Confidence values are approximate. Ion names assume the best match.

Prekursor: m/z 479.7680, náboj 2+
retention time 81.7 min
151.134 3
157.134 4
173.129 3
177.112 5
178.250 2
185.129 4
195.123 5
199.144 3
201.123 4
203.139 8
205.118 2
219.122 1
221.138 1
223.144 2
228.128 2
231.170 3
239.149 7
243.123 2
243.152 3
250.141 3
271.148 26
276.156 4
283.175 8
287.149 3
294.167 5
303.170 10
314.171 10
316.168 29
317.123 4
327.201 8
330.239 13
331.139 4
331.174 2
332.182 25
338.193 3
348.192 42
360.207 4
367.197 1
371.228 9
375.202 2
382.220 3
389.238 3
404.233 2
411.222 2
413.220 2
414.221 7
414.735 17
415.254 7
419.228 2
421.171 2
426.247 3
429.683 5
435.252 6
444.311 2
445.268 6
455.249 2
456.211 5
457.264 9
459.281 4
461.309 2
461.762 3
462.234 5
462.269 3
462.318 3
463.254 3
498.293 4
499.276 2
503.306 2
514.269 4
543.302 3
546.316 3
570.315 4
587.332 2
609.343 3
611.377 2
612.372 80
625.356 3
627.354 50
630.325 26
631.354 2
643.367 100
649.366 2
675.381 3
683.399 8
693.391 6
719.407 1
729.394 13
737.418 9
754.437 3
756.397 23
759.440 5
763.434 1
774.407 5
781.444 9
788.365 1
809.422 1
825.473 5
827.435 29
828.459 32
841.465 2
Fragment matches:
| m/z | ion |
|---|---|
| 203.139 | y2 |
| 332.182 | y3 |
| 445.268 | y4 |
| 546.316 | y5 |
| 643.367 | y6 |
| 774.407 | y7 |
| 185.129 | b2 |
| 316.168 | b3 |
| 413.220 | b4 |
| 514.269 | b5 |
| 627.354 | b6 |
| 756.397 | b7 |
| 827.435 | b8 |
| 314.171 | y3-H2O |
| 625.356 | y6-H2O |
| 609.343 | b6-H2O |
| 809.422 | b8-H2O |
| 157.134 | a2 |
Best match: ALMPTLEAL
ID confidence: firm, 99%
Error: +1.0 ppm
Explained intensity: 37%
Backbone bonds with an ion: 7 of 8
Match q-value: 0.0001
Neutral mass: 957.521 Da
Residues whose order the peaks leave open: A1-L2
Likely interfering peptide: SLFPGQVVI, charge 2, m/z 480.28; its peaks: b2 201.123, y2 231.170, y3 330.239, b3 348.192, y6 612.372, b6 630.325, b7 729.394, y7 759.440, b8 828.459

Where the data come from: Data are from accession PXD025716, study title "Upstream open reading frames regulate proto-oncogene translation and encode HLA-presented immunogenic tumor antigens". This sample is of Homo sapiens origin. Conditions of this sample: material: CD34-enriched hematopoietic progenitor cells from mobilized blood; clinical group: benign (no hematological malignancy); extract: HLA class I peptides (W6/32 immunoaffinity); method: nano-LC-MS/MS, Orbitrap Fusion Lumos, CID, positive. Digestion enzyme: none used. Precursor fragmentation: CID.